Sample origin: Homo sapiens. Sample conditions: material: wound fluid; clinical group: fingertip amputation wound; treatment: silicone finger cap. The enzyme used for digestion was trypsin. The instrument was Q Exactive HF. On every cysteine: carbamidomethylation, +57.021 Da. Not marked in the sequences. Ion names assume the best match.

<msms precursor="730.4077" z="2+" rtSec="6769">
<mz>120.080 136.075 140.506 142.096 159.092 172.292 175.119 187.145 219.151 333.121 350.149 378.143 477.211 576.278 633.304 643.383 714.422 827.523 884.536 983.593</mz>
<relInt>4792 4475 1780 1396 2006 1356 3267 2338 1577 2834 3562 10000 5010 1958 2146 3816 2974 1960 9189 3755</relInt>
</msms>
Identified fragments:
- y1 +R, 175.119
- y6, 643.383
- y7 +A, 714.422
- y9 +GL, 884.536
- y10 +V, 983.593
- b2 +[Formyl]-WY, 378.143
- b3 +V, 477.211
- b4 +V, 576.278
- b5 +G, 633.304
- a2, 350.149
- imm Y, 136.075
- imm W, 159.092
Proposed sequence: [Formyl]-WYVVGLAGNAILR
Confidence: probable, 90%
Runners-up: nothing close
Precursor error: +1.7 ppm | Intensity explained: 74% | Bonds covered: 7 of 12 | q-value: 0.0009 | Protein match: Neutrophil gelatinase-associated lipocalin (LCN2, P80188) | Residues: 51-63 | Organism: Homo sapiens | Observed mass: 1458.801 Da